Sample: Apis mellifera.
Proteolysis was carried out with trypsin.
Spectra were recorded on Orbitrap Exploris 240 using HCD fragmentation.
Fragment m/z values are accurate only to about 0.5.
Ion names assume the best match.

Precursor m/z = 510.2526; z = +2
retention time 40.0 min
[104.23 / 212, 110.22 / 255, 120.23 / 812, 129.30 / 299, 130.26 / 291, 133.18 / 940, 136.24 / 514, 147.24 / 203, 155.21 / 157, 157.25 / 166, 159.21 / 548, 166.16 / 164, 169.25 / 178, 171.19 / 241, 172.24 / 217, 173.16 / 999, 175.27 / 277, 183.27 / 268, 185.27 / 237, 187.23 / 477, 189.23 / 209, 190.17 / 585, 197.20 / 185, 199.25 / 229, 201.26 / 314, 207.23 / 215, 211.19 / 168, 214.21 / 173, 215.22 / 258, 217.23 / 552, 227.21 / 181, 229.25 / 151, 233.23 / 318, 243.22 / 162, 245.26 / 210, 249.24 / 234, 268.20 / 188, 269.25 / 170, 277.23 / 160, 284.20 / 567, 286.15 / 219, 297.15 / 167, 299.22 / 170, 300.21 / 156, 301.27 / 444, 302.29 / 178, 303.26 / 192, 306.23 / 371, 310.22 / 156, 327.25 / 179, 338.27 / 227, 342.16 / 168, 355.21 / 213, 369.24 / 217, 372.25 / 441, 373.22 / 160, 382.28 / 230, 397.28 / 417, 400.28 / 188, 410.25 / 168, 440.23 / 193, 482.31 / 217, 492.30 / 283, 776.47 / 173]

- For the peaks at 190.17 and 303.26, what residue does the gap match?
  The two peaks differ by 113.09; this matches leucine or isoleucine (L/I), residue mass 113.08.

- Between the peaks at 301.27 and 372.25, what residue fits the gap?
  They sit 70.98 apart, and that matches alanine (A) (residue mass 71.04).

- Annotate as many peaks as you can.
  133.18 y1+ +N
190.17 y2+ +G
303.26 y3+ +L
301.27 b2+ +WN
372.25 b3+ +A
284.20 b2-NH3+
355.21 b3-NH3+
104.23 M immonium
373.22 b3+ iso1

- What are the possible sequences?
  WNAITMLGN - confident

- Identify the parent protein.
  Larval-specific very high density lipoprotein precursor (726182, A0A7M6UWP8), residues 425 to 433.